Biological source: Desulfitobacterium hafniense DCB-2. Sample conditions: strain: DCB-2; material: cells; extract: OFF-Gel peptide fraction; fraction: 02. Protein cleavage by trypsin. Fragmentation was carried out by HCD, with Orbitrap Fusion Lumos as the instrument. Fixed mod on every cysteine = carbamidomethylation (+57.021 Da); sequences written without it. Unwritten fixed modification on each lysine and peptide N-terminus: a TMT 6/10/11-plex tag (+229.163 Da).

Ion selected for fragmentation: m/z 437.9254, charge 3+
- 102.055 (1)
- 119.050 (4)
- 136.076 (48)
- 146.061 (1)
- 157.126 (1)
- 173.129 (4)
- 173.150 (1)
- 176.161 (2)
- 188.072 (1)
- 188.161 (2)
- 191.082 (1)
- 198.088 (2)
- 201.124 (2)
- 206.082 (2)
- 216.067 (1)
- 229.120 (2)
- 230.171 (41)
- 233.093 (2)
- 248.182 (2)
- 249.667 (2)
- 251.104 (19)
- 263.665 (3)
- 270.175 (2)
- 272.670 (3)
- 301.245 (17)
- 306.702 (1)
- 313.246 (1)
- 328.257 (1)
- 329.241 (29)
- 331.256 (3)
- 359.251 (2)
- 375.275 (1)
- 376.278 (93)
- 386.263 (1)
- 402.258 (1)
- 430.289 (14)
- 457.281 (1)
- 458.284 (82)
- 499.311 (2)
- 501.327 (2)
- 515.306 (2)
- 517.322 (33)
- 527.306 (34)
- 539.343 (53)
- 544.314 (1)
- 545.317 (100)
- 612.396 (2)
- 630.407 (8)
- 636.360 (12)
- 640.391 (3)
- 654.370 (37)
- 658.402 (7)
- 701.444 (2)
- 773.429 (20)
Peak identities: 376.278 = y1, 539.343 = y2, 270.175 = y2²⁺, 654.370 = y3, 329.241 = b1, 458.284 = b2, 545.317 = b3, 658.402 = b4, 773.429 = b5, 359.251 = y1-NH3, 636.360 = y3-H2O, 527.306 = b3-H2O, 640.391 = b4-H2O, 301.245 = a1, 430.289 = a2, 517.322 = a3, 630.407 = a4, 173.129 = internal SI-CO, 201.124 = internal SI, 229.120 = internal ID, 102.055 = imm E, 136.076 = imm Y, 230.171 = intact tag
Peptide: VESIDYK 0.99
Theoretical neutral mass: 1310.7488 Da; Share of listed intensity explained: 90%; Backbone bonds with an ion: 6 of 6; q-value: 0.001; Organism: Desulfitobacterium hafniense